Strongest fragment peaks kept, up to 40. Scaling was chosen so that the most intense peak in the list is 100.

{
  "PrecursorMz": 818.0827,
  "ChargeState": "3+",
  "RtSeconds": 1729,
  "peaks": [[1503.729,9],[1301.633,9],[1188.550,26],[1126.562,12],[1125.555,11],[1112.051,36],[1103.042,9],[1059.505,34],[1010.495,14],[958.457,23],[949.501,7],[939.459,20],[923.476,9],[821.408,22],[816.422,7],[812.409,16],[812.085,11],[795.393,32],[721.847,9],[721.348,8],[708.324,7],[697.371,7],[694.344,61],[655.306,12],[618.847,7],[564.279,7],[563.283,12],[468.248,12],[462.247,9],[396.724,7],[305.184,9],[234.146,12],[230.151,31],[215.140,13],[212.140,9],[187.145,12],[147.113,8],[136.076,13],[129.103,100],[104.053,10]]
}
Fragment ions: 129.103: y1-H2O | 136.076: Imm-Y | 147.113: y1 | 187.145: TL-CO internal | 212.140: b2-H2O | 215.140: TL internal | 230.151: b2 | 234.146: y2 | 305.184: y3 | 468.248: y4 | 694.344: y6 | 697.371: b12 2+ | 708.324: b6 | 795.393: y7 | 812.409: precursor-NH3 3+ | 816.422: y14 2+ | 821.408: b7 | 949.501: b8 | 958.457: y8 | 1059.505: y9 | 1103.042: y19-H2O 2+ | 1112.051: y19 2+ | 1188.550: y10 | 1301.633: y11 | 1503.729: y13
Sequence: TKGYEELKTTLETYTPEYASK (99%)
Molecular formula: C110H170N24O39
Theoretical neutral mass: 2451.2057 Da
Error: +8.4 ppm
Explained intensity: 77%
Cleavages seen: 14 of 20
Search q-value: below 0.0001
Protein's organism: Methanococcus maripaludis
Measured neutral mass: 2451.226 Da
Residues the ladder does not order: T1-K2, G3-E6, P16-E17

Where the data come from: The study covers Nitratidesulfovibrio vulgaris str. Hildenborough and Methanococcus maripaludis S2. Experimental condition: material: whole cells; medium: CCMA medium, anaerobic, 37 °C; time: stationary phase. Enzyme used for proteolysis: trypsin. Instrument: Orbitrap Exploris 480; fragmentation: HCD.